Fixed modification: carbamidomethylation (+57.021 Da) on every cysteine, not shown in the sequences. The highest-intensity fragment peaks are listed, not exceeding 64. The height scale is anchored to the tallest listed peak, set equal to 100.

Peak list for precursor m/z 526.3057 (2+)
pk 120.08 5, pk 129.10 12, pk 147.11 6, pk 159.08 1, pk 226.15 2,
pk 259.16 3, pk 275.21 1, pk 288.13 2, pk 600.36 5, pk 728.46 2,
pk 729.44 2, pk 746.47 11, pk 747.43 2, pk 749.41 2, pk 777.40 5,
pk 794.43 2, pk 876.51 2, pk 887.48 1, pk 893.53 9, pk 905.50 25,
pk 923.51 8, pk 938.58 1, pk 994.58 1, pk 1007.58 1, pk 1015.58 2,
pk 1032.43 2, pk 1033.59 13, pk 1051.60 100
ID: GTFPRAFKK (prob. 99%)
Error: -0.6 ppm
Explained intensity: 83%
Bond coverage: 5 of 8
Protein match: Biogenesis of lysosome-related organelles complex 1 subunit 4 (BLOC1S4, Q9NUP1)
Protein positions: 164-172
What each peak is:
120.08 → imm. F
129.10 → y1-H2O
147.11 → y1
159.08 → b2
275.21 → y2
288.13 → b3-H2O
600.36 → int PRAFK
729.44 → y6-NH3
746.47 → y6
749.41 → a7
777.40 → b7
876.51 → y7-NH3
887.48 → b8-H2O
893.53 → y7
905.50 → b8
994.58 → y8
1051.60 → prec

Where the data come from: Material from Homo sapiens was analysed. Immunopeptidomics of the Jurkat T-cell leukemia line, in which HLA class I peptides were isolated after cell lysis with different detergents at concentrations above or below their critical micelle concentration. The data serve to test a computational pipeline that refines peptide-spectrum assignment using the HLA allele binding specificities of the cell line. Conditions of this sample: strain: Jurkat; material: cells; health: T-cell acute lymphoblastic leukemia; treatment: lysis with Triton X-100; dose: 0.113% (w/v); detergent concentration: high relative to critical micelle concentration; extract: HLA class I immunoprecipitation (W6/32); fraction: pooled odd fractions. The experiment did not involve protease digestion of the sample. The peptides were measured on Orbitrap Fusion Lumos.